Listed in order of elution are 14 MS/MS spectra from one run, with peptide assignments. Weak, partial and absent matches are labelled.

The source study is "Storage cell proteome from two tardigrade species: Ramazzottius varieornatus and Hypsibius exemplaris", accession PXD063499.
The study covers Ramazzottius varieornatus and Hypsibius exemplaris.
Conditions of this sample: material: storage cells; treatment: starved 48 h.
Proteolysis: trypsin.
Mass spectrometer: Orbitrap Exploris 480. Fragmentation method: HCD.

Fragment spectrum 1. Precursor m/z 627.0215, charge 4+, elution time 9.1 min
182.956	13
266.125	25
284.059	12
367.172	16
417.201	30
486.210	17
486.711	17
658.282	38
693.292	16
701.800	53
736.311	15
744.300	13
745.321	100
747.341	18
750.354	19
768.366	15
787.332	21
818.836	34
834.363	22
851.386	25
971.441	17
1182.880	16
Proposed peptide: AGHTVSGGTTM(+15.99)SSSEQHSSSHSSSR (strong)
Mods: oxidation on M11
Theoretical neutral mass: 2504.0582 Da
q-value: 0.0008
Fragment matches: 747.341 [y7], 834.363 [y8], 971.441 [y9], 486.210 [y9 2+], 658.282 [y12 2+], 701.800 [y13 2+], 745.321 [y14 2+], 818.836 [y15 2+], 266.125 [b3], 367.172 [b4], 768.366 [b9], 693.292 [y13-NH3 2+], 736.311 [y14-H2O 2+], 750.354 [b9-H2O], 851.386 [b10-H2O], 486.711 [y9 2+ M+1]

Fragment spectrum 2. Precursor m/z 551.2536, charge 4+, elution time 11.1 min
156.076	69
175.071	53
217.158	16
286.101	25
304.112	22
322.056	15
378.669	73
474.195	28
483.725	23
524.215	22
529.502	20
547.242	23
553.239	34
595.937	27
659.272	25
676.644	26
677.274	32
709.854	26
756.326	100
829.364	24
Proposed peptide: SSEIKPHGSGGSGAGHPGQGSSSH (strong)
Mods: none
Theoretical neutral mass: 2200.9846 Da
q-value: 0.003
Fragment matches: 156.076 [y1], 474.195 [y5], 659.272 [y7], 756.326 [y8], 378.669 [y8 2+], 829.364 [y19 2+], 553.239 [y19 3+], 676.644 [y22 3+], 175.071 [b2], 304.112 [b3], 595.937 [b20 3+], 286.101 [b3-H2O]

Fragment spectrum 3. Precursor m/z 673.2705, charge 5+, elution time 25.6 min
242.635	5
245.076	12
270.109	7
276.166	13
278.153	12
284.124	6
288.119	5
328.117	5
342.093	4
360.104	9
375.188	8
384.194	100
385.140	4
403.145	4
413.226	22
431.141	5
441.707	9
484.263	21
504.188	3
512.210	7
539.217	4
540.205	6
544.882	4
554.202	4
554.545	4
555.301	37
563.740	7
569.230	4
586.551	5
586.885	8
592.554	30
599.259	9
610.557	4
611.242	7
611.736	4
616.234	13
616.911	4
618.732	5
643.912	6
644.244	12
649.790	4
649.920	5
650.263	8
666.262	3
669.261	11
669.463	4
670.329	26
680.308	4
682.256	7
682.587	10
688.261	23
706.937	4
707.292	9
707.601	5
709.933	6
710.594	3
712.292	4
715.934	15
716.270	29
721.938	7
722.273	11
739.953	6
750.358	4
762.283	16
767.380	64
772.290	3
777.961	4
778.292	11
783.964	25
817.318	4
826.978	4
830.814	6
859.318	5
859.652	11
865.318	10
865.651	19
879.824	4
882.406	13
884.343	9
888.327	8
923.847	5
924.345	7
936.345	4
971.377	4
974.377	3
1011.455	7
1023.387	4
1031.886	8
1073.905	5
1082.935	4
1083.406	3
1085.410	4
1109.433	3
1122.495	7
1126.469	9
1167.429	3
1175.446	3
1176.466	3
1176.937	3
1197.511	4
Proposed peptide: GTEDHATGDSNHDADHDATDTADEDPDAAHTR at M+2 (very strong)
Mods: none
Theoretical neutral mass: 3359.3067 Da
Fragment matches: 276.166 [y2], 413.226 [y3], 484.263 [y4], 242.635 [y4 2+], 555.301 [y5], 278.153 [y5 2+], 670.329 [y6], 767.380 [y7], 384.194 [y7 2+], 882.406 [y8], 441.707 [y8 2+], 1011.455 [y9], 1126.469 [y10], 563.740 [y10 2+], 1197.511 [y11], 599.259 [y11 2+], 649.790 [y12 2+], 707.292 [y13 2+], 288.119 [b3], 403.145 [b4], 540.205 [b5], 611.242 [b6], 712.292 [b7], 884.343 [b9], 971.377 [b10], 1085.410 [b11], 611.736 [b12 2+], 669.261 [b13 2+], 762.283 [b15 2+], 830.814 [b16 2+], 888.327 [b17 2+], 592.554 [b17 3+], 923.847 [b18 2+], 616.234 [b18 3+], 974.377 [b19 2+], 649.920 [b19 3+], 1031.886 [b20 2+], 688.261 [b20 3+], 721.938 [b21 3+], 1175.446 [b23 2+], 783.964 [b23 3+], 826.978 [b24 3+], 865.318 [b25 3+], 750.358 [y7-NH3], 375.188 [y7-H2O 2+], 270.109 [b3-H2O], 385.140 [b4-H2O], 879.824 [b17-NH3 2+], 1073.905 [b21-NH3 2+], 512.210 [a5], 669.463 [precursor-NH3 5+], 245.076 [internal ED], 284.124 [internal PDA], 342.093 [internal DED-H2O], 360.104 [internal DED], 431.141 [internal ADED], 722.273 [b21 3+ M+1], 865.651 [b25 3+ M+1], 924.345 [b18 2+ M+1]

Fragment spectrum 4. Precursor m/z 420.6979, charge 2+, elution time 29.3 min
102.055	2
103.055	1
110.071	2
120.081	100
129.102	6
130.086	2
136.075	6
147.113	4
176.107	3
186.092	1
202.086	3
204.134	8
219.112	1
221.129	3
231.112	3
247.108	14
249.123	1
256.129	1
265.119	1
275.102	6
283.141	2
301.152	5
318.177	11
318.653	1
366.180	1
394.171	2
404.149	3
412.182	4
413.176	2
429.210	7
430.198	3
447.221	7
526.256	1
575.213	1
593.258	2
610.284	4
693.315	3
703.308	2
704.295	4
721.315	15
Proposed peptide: FT(-18.01)YENGK (strong)
Mods: dehydration on T2
Theoretical neutral mass: 839.3814 Da
Fragment matches: 147.113 [y1], 204.134 [y2], 318.177 [y3], 447.221 [y4], 610.284 [y5], 693.315 [y6], 231.112 [b2], 394.171 [b3], 129.102 [y1-H2O], 130.086 [y1-NH3], 301.152 [y3-NH3], 429.210 [y4-H2O], 430.198 [y4-NH3], 593.258 [y5-NH3], 366.180 [a3], 412.182 [precursor-NH3 2+], 219.112 [internal T(-18.01)Y-CO], 247.108 [internal T(-18.01)Y], 102.055 [imm. E], 120.081 [imm. F], 136.075 [imm. Y]

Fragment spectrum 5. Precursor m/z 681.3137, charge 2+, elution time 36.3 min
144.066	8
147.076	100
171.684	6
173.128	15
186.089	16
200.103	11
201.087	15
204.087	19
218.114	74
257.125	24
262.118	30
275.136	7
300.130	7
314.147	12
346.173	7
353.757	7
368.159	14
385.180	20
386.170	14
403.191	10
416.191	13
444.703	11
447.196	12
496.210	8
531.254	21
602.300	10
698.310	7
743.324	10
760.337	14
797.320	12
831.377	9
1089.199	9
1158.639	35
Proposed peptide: FNNAAGNAAGAGQAQ (very strong)
Mods: none
Theoretical neutral mass: 1360.6120 Da
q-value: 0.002
Fragment matches: 147.076 [y1], 218.114 [y2], 346.173 [y3], 403.191 [y4], 531.254 [y6], 602.300 [y7], 262.118 [b2], 447.196 [b4], 760.337 [b8], 831.377 [b9], 200.103 [y2-H2O], 201.087 [y2-NH3], 386.170 [y4-NH3], 743.324 [b8-NH3], 186.089 [internal NA], 257.125 [internal NAA], 300.130 [internal NNA], 314.147 [internal NAAG]

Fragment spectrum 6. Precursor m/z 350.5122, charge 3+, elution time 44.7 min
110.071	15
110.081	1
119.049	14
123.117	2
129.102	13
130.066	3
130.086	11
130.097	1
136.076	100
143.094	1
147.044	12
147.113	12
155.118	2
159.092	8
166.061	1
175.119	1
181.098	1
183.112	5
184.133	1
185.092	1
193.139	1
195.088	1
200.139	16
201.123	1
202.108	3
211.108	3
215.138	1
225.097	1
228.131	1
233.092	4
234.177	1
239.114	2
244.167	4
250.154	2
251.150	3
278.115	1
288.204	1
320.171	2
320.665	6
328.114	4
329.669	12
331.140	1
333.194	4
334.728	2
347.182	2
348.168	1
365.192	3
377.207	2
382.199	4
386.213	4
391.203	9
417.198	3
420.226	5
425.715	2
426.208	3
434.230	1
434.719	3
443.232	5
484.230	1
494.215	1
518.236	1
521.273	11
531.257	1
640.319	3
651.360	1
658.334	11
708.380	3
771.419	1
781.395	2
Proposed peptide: YNLHTSWK at M+1 (very strong)
Mods: none
Theoretical neutral mass: 1047.5138 Da
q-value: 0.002
Fragment matches: 147.113 [y1], 333.194 [y2], 420.226 [y3], 521.273 [y4], 658.334 [y5], 329.669 [y5 2+], 771.419 [y6], 386.213 [y6 2+], 443.232 [y7 2+], 278.115 [b2], 391.203 [b3], 129.102 [y1-H2O], 130.086 [y1-NH3], 640.319 [y5-H2O], 320.665 [y5-H2O 2+], 377.207 [y6-H2O 2+], 434.230 [y7-H2O 2+], 434.719 [y7-NH3 2+], 239.114 [internal HT], 251.150 [internal LH], 365.192 [internal NLH], 110.071 [imm. H], 136.076 [imm. Y], 159.092 [imm. W]

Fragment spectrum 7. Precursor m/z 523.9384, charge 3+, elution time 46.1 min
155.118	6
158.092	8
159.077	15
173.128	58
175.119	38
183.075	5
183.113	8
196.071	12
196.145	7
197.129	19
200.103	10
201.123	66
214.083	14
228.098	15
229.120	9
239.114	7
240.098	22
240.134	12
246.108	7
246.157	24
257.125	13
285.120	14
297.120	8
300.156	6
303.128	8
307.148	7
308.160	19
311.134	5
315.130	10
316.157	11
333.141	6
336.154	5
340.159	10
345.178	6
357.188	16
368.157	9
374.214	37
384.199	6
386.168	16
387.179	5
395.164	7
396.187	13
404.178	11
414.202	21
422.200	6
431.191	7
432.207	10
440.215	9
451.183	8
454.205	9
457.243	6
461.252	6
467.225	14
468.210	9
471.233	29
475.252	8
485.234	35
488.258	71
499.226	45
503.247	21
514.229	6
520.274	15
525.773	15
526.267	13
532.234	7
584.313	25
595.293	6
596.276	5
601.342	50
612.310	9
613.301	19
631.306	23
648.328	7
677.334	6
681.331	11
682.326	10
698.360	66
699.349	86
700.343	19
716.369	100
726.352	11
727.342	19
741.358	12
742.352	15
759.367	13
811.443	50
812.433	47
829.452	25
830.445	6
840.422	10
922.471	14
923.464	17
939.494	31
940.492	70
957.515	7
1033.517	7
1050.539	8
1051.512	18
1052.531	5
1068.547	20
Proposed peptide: unidentified

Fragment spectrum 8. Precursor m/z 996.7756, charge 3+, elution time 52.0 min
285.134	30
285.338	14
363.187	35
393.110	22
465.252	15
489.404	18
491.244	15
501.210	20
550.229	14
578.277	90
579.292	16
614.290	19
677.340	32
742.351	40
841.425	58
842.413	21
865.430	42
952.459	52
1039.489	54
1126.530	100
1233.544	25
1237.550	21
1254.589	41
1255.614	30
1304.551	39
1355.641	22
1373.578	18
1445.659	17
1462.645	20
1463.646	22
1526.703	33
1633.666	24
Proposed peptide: FHTDIQVNM(+31.99)DASAGNTQSSSSTVSQSEK (strong)
Mods: dioxidation on M9
Theoretical neutral mass: 2987.3051 Da
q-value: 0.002
Fragment matches: 363.187 [y3], 491.244 [y4], 578.277 [y5], 677.340 [y6], 865.430 [y8], 952.459 [y9], 1039.489 [y10], 1126.530 [y11], 1254.589 [y12], 1355.641 [y13], 1526.703 [y15], 285.134 [b2], 501.210 [b4], 614.290 [b5], 742.351 [b6], 841.425 [b7], 1233.544 [b10], 1304.551 [b11], 1462.645 [b13], 1633.666 [b15], 1237.550 [y12-NH3], 1373.578 [b12-H2O], 393.110 [internal NM(+31.99)D], 1463.646 [b13 M+1]

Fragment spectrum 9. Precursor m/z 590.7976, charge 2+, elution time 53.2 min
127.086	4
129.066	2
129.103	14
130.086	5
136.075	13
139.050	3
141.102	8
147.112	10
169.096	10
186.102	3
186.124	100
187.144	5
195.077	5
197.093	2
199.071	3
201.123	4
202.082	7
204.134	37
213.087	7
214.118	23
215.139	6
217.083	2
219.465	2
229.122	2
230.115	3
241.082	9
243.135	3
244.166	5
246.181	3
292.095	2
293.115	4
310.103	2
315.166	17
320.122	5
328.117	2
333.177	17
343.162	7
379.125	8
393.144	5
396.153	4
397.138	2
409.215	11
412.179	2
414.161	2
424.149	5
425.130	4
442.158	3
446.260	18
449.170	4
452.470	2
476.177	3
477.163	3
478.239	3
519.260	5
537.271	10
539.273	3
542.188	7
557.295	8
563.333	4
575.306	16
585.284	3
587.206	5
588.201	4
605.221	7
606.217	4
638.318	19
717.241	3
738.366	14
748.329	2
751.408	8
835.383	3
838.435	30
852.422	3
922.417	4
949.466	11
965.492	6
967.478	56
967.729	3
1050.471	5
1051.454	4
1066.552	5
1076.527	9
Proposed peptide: NVESLTQM(+31.99)VK (strong)
Mods: dioxidation on M8
Theoretical neutral mass: 1179.5805 Da
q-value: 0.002
Fragment matches: 147.112 [y1], 246.181 [y2], 409.215 [y3], 537.271 [y4], 638.318 [y5], 751.408 [y6], 838.435 [y7], 967.478 [y8], 1066.552 [y9], 214.118 [b2], 343.162 [b3], 129.103 [y1-H2O], 130.086 [y1-NH3], 519.260 [y4-H2O], 949.466 [y8-H2O], 197.093 [b2-NH3], 412.179 [b4-H2O], 186.124 [a2], 315.166 [a3], 187.144 [internal LT-CO], 199.071 [internal ES-H2O], 201.123 [internal SL], 215.139 [internal LT], 217.083 [internal ES], 230.115 [internal TQ], 292.095 [internal QM(+31.99)], 393.144 [internal TQM(+31.99)]

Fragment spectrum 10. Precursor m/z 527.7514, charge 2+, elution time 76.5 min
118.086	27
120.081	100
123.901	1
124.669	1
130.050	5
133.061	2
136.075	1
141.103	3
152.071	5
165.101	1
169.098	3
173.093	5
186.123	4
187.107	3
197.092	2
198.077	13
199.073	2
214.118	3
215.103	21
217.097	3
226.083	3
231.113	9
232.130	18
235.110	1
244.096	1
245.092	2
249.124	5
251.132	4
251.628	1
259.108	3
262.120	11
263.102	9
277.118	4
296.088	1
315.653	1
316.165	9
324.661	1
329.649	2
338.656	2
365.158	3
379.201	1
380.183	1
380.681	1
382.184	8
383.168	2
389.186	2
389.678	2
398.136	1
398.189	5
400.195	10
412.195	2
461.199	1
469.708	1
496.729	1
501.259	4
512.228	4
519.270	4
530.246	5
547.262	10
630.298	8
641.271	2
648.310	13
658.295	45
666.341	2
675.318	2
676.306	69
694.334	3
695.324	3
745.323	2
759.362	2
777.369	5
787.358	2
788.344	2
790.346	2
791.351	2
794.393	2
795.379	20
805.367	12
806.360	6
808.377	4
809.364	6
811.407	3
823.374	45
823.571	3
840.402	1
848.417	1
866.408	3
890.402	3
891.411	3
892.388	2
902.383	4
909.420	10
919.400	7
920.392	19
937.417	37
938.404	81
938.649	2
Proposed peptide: ENRFEFNV (very strong)
Mods: none
Theoretical neutral mass: 1053.4880 Da
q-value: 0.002
Fragment matches: 118.086 [y1], 232.130 [y2], 379.201 [y3], 811.407 [y6], 244.096 [b2], 400.195 [b3], 547.262 [b4], 676.306 [b5], 338.656 [b5 2+], 823.374 [b6], 412.195 [b6 2+], 937.417 [b7], 214.118 [y2-H2O], 215.103 [y2-NH3], 226.083 [b2-H2O], 382.184 [b3-H2O], 383.168 [b3-NH3], 658.295 [b5-H2O], 329.649 [b5-H2O 2+], 805.367 [b6-H2O], 919.400 [b7-H2O], 920.392 [b7-NH3], 519.270 [a4], 648.310 [a5], 795.379 [a6], 909.420 [a7], 249.124 [internal FE-CO], 259.108 [internal FE-H2O], 262.120 [internal FN], 277.118 [internal FE], 120.081 [imm. F]

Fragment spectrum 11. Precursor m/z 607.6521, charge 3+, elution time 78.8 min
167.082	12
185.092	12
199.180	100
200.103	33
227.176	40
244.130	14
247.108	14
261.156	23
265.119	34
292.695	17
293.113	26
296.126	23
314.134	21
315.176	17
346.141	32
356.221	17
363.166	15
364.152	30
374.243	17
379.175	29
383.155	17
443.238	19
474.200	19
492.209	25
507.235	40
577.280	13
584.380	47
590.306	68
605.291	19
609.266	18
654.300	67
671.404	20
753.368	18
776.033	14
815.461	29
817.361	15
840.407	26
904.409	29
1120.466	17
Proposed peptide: IIEYAVDNSGSSPLLNK at M+1 (strong)
Mods: none
Theoretical neutral mass: 1818.9363 Da
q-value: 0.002
Fragment matches: 261.156 [y2], 374.243 [y3], 584.380 [y5], 292.695 [y5 2+], 671.404 [y6], 815.461 [y8], 227.176 [b2], 356.221 [b3], 244.130 [y2-NH3], 443.238 [y9-NH3 2+], 199.180 [a2], 346.141 [internal EYA-H2O], 364.152 [internal EYA]

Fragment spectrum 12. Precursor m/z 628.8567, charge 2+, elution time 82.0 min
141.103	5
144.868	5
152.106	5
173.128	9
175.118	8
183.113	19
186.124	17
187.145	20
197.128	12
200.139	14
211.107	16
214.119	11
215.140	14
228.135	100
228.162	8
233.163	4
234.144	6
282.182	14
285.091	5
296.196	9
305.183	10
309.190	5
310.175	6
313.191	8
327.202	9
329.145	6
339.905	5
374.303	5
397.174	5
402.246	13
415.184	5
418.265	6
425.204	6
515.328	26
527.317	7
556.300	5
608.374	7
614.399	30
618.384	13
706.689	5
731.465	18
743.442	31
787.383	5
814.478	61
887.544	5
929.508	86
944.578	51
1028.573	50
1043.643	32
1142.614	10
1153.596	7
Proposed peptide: LNVDAEVINLR at M+1 (very strong)
Mods: none
Theoretical neutral mass: 1254.6932 Da
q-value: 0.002
Fragment matches: 175.118 [y1], 402.246 [y3], 515.328 [y4], 614.399 [y5], 743.442 [y6], 814.478 [y7], 929.508 [y8], 1028.573 [y9], 1142.614 [y10], 228.135 [b2], 327.202 [b3], 211.107 [b2-NH3], 309.190 [b3-H2O], 310.175 [b3-NH3], 425.204 [b4-NH3], 200.139 [a2], 186.124 [internal NV-CO], 214.119 [internal NV], 329.145 [internal NVD], 415.184 [internal VDAE]

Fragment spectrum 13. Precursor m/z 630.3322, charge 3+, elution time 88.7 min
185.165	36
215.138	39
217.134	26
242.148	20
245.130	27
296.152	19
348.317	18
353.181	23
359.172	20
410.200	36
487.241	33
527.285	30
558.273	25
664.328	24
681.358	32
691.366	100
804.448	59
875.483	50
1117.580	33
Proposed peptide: ELQGVPFGGQALSQESLK at M+1 (strong)
Mods: none
Theoretical neutral mass: 1886.9738 Da
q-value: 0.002
Fragment matches: 691.366 [y6], 804.448 [y7], 875.483 [y8], 1117.580 [y11], 681.358 [y13 2+], 527.285 [b5], 353.181 [b3-H2O], 410.200 [b4-H2O], 215.138 [a2], 217.134 [internal PF-CO], 242.148 [internal LQ], 245.130 [internal PF], 359.172 [internal PFGG], 558.273 [internal PFGGQA]

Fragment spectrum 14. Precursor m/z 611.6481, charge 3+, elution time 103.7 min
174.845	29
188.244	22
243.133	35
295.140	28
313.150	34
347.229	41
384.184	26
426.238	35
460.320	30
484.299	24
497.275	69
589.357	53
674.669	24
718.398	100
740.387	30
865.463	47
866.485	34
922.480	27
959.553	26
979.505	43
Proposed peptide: APGSALLEN(+0.98)GGFEELSLK (strong)
Mods: deamidation on N9
Theoretical neutral mass: 1831.9204 Da
Fragment matches: 347.229 [y3], 460.320 [y4], 589.357 [y5], 718.398 [y6], 865.463 [y7], 922.480 [y8], 979.505 [y9], 313.150 [b4], 384.184 [b5], 497.275 [b6], 295.140 [b4-H2O], 243.133 [internal LE]